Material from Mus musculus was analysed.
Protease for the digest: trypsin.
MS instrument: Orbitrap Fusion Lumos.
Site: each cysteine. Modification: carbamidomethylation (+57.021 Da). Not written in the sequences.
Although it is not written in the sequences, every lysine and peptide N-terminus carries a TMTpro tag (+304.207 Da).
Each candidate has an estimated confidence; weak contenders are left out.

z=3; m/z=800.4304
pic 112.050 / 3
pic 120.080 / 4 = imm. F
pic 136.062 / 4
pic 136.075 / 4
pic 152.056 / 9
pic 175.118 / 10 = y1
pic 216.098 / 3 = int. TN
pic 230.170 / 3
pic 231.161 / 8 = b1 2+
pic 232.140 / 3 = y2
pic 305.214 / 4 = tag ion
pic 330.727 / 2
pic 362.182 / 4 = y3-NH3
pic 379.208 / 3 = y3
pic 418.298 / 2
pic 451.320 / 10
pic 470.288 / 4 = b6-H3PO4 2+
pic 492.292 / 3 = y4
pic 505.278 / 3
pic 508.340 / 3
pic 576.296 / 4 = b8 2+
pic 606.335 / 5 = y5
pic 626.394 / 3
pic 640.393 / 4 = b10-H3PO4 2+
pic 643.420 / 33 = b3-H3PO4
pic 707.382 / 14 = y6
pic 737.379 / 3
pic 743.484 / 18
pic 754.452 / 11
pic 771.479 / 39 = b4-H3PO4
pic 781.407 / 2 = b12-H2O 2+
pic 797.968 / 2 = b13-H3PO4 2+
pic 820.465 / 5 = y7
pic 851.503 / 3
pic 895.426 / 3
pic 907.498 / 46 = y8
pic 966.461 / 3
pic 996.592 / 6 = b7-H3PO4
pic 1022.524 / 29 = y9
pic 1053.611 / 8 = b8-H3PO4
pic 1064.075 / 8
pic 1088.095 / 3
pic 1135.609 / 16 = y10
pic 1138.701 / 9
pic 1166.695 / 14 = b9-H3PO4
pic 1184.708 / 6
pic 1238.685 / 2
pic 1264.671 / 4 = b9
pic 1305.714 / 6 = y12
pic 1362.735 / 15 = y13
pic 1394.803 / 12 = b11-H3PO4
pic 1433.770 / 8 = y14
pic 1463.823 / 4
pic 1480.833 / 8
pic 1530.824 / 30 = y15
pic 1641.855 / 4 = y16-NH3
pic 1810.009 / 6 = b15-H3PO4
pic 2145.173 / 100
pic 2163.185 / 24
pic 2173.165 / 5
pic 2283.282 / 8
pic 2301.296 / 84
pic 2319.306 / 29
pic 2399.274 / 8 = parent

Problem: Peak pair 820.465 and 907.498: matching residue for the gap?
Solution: The peaks are 87.033 apart, matching serine (S) with residue mass 87.032.

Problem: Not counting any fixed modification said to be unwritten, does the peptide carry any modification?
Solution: Yes, the peptide bears phosphorylation on S3.

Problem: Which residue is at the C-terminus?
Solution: R (arginine).

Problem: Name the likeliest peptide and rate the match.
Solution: RLS[Phospho]QPAGGLLDSITNIFGR
Chance of being right: 99%

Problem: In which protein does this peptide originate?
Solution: Autophagy-related protein 16-1 (Atg16l1, Q8C0J2), residues 267 to 285.